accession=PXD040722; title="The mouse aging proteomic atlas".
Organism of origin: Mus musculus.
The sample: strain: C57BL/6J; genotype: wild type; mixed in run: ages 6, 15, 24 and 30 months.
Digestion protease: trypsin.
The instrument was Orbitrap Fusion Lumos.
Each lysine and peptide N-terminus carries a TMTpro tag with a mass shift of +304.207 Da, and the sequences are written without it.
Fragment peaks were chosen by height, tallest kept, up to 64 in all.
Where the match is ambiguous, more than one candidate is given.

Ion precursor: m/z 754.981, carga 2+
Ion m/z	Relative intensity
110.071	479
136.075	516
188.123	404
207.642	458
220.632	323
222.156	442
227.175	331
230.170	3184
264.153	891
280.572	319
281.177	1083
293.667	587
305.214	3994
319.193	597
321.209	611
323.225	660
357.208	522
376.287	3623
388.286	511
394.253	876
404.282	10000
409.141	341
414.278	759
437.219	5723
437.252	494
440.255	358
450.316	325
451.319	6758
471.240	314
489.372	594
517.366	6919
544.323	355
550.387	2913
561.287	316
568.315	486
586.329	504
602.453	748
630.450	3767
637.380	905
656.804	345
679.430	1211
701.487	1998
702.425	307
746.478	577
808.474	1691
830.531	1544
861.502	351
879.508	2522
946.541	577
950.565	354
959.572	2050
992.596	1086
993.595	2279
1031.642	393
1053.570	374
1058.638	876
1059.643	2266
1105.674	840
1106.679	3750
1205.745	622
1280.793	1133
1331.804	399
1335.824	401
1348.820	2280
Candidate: VLIAEEVK, high
Chemical formula: C57[13C]14H123N11[15N]4O19 | Matched intensity: 58% | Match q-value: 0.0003 | Protein: Titin (Ttn, A2ASS6) | Position in protein: 34791-34798 | Observed mass: 1507.947 Da
Ions assigned:
int. LI: 227.175
whole tag: 305.214
a1: 376.287
b1: 404.282
y5^2: 440.255
y1: 451.319
a2: 489.372
b2: 517.366
y2: 550.387
a3: 602.453
b3: 630.450
y3: 679.430
b4: 701.487
y4: 808.474
b5: 830.531
y5-18: 861.502
y5: 879.508
b6: 959.572
y6: 992.596
b7: 1058.638
y7: 1105.674